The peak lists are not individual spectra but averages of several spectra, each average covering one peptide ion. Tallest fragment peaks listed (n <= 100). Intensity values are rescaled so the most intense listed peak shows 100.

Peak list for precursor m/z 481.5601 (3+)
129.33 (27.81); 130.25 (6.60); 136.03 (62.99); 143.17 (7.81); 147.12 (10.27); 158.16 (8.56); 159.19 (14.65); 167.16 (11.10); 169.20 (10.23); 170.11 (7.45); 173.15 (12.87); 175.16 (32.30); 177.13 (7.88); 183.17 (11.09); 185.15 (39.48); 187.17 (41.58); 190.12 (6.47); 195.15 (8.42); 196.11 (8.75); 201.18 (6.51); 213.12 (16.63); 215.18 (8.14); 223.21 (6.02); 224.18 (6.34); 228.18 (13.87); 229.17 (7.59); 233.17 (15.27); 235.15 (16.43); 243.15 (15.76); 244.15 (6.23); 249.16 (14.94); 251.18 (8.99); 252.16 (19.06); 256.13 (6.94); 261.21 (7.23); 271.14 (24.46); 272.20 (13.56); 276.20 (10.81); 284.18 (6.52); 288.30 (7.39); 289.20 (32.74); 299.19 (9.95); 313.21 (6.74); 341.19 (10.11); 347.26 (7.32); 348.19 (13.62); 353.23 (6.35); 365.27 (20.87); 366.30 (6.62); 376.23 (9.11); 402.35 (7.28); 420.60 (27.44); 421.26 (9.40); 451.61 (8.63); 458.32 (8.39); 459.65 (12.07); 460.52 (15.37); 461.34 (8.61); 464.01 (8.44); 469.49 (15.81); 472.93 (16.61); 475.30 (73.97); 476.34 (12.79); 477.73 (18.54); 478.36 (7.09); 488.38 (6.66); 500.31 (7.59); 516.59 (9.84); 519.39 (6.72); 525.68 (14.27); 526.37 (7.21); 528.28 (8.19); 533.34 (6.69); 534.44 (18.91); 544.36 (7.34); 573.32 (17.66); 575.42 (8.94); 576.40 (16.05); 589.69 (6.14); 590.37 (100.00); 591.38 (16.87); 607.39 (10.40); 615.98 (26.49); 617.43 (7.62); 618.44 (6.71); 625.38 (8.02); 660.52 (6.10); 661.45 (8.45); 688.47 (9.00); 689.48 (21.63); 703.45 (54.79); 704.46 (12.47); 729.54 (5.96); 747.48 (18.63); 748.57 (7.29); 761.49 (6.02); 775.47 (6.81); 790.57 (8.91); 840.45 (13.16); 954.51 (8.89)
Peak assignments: Y immonium (136.03), y1-NH3 (158.16), y1 (175.16), a2 (185.15), b2-H2O (195.15), b2 (213.12), y2 (289.20), a3 (348.19), b3 (376.23), y4 (475.30), y4 isotope (476.34), y8 2+ (477.73), y9 2+ (534.44), y5-NH3 (573.32), y5 (590.37), y5 isotope (591.38), y10 2+ (615.98), y6 (703.45), y6 isotope (704.46), y7 (840.45), y8 (954.51)
Best match: DPYLNHLN[Deamidated]GENR (99%)
PTMs: deamidation on N8; Elemental formula: C61H91N19O22; Calculated mass: 1441.6586 Da; Intensity explained: 41%; Residues whose order the peaks leave open: D1-P2, G9-E10

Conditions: organism=Zea mays. Fragmentation method: HCD. Fragment masses are of low resolution, good to about 0.5 m/z.